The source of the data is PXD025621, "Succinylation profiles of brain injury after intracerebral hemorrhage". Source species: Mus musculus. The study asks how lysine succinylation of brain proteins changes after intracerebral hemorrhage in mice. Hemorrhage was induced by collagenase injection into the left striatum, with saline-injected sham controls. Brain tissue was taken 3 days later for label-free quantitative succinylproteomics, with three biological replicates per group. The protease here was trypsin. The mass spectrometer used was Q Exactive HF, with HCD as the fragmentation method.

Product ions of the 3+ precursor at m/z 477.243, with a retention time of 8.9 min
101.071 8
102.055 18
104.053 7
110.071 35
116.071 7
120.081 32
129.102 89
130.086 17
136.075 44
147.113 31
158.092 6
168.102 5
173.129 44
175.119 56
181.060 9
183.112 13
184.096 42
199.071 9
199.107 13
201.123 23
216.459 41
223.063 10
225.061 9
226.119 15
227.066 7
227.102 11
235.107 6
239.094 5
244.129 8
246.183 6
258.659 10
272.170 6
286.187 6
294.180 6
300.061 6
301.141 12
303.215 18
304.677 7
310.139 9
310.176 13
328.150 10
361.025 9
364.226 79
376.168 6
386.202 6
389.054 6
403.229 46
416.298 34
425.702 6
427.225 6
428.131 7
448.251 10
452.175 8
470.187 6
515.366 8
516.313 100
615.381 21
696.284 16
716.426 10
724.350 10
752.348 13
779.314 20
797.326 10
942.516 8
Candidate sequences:
1. EDDKPETVIK(succ)R (secure, 99%)
Modified residues: succinylation on K10 | Formula: C60H100N16O24 | Share of listed intensity explained: 29% | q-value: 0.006 | Source protein: GTP:AMP phosphotransferase AK3, mitochondrial (Ak3, Q9WTP7) | Protein's organism: Mus musculus | Residues the ladder does not order: E1-K4, P5-E6
Fragment assignments: a1+ 102.06 | y1-NH3+ 158.09 | y1+ 175.12 | b2-H2O+ 227.07 | y3++ 258.66 | internal-PET-H2O 310.14 | internal-PET 328.15 | y2-NH3+ 386.20 | y2+ 403.23 | b4-H2O+ 470.19 | y3+ 516.31 | y4+ 615.38 | b6-H2O+ 696.28 | y5+ 716.43 | b7-H2O+ 797.33 | y7+ 942.52